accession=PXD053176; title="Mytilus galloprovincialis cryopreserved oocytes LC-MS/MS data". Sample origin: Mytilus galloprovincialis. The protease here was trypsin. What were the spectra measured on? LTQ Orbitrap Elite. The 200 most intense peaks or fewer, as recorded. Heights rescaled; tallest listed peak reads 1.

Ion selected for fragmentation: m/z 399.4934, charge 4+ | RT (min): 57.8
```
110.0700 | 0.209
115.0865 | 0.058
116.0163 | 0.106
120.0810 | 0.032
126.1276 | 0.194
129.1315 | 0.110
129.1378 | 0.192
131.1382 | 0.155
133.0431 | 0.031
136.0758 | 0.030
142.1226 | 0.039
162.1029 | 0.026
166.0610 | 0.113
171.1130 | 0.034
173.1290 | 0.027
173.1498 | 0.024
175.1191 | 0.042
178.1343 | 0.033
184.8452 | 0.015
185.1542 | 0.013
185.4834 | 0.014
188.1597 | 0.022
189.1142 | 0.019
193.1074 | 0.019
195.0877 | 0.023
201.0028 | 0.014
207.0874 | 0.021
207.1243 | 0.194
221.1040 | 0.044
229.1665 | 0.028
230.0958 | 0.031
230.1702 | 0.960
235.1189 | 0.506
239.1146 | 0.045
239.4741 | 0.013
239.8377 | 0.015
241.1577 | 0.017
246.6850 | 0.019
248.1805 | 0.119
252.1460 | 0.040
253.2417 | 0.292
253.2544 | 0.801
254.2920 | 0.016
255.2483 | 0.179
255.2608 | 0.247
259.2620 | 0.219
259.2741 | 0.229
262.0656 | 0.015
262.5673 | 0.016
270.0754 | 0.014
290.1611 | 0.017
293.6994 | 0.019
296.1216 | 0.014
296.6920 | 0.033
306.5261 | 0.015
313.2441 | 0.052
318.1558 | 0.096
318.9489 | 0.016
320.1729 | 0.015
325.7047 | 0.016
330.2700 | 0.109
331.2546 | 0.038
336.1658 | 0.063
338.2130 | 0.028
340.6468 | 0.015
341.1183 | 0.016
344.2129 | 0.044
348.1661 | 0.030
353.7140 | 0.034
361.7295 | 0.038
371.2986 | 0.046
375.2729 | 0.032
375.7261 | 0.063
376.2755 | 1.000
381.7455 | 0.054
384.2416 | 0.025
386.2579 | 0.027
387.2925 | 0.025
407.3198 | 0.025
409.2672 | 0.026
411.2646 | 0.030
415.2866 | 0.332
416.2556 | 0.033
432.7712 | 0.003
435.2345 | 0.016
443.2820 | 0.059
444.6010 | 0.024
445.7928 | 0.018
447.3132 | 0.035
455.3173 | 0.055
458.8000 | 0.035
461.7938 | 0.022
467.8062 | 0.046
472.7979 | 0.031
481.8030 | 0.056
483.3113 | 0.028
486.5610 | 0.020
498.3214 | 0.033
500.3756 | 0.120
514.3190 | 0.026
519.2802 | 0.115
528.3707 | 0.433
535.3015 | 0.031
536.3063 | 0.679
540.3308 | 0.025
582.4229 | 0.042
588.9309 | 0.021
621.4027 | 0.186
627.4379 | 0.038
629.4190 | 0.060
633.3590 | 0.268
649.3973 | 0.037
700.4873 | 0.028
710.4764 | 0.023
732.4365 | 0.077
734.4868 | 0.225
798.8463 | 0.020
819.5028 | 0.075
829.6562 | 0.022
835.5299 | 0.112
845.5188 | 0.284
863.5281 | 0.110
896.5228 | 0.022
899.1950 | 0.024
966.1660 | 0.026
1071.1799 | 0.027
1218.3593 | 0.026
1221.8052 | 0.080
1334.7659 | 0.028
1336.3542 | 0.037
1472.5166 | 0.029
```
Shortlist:
1. IGK[TMT6plex]PHTVPC[Carbamidomethyl]K[TMT6plex], 99%
Modified residues: a TMT 6/10/11-plex tag on K3, carbamidomethylation on C9 and a TMT 6/10/11-plex tag on K10; Formula: C66[13C]8H125N17[15N]2O17S; Calculated mass: 1593.9431 Da; Error: +0.9 ppm; Explained intensity: 45%; Bonds covered: 7 of 9; Source protein: Small ribosomal subunit protein uS5 (MGAL_10B072750, A0A8B6HN22); Location: 218-227; Species: Mytilus galloprovincialis; Observed mass: 1593.944 Da
Labelled peaks: imm H at 110.0700 | reporter at 126.1276 | reporter at 129.1315 | reporter at 129.1378 | reporter at 131.1382 | imm C(cam) at 133.0431 | b2 at 171.1130 | tag ion at 230.1702 | int(PHT-H2O) at 318.1558 | int(PHT) at 336.1658 | y1 at 376.2755 | b5²⁺ at 381.7455 | int(PHTV) at 435.2345 | b7-H2O²⁺ at 472.7979 | b7²⁺ at 481.8030 | a3 at 500.3756 | y2-NH3 at 519.2802 | b3 at 528.3707 | y2 at 536.3063 | y3 at 633.3590 | int(GK[TMT6plex]PH) at 649.3973 | a6 at 835.5299 | b6-H2O at 845.5188 | b6 at 863.5281